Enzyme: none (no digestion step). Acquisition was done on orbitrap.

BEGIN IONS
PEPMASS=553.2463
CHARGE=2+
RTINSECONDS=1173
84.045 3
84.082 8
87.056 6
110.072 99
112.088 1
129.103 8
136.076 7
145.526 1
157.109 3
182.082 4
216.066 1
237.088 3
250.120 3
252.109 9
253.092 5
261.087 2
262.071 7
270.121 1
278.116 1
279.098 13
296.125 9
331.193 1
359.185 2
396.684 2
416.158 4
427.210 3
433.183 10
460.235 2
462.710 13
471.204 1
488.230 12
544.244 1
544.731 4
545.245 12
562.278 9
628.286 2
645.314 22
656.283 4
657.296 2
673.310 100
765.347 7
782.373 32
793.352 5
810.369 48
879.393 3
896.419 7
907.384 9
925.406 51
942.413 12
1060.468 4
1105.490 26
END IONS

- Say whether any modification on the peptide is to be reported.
  None to report.

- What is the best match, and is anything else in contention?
  RAMEGQHNY (high, 99%)

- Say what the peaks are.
  y1+ at 182.082, y2+ at 296.125, y3+ at 433.183, b3+ at 359.185, b4+ at 488.230, b5+ at 545.245, b6+ at 673.310, b7+ at 810.369, b8++ at 462.710, y2-H2O+ at 278.116, y2-NH3+ at 279.098, y3-NH3+ at 416.158, b4-NH3+ at 471.204, b6-NH3+ at 656.283, b7-NH3+ at 793.352, b7-H2O++ at 396.684, b8-NH3+ at 907.384, a3+ at 331.193, a4+ at 460.235, a6+ at 645.314, a7+ at 782.373, prec-H2O++ at 544.244, prec-NH3++ at 544.731, prec+ at 1105.490, int(HN) at 252.109, E-H2O immonium at 84.045, N immonium at 87.056, H immonium at 110.072, R-NH3 immonium at 112.088, Y immonium at 136.076

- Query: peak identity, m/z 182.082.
  The ion y1+ accounts for m/z 182.082: the last residue (Y), charge 1+.

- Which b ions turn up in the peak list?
  b3, b4, b5, b6, b7 and b8.

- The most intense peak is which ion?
  The peak at m/z 673.310 is b6+: the first 6 residues (RAMEGQ), charge 1+.

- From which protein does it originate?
  Progesterone receptor (PGR, P06401), residues 593 to 601.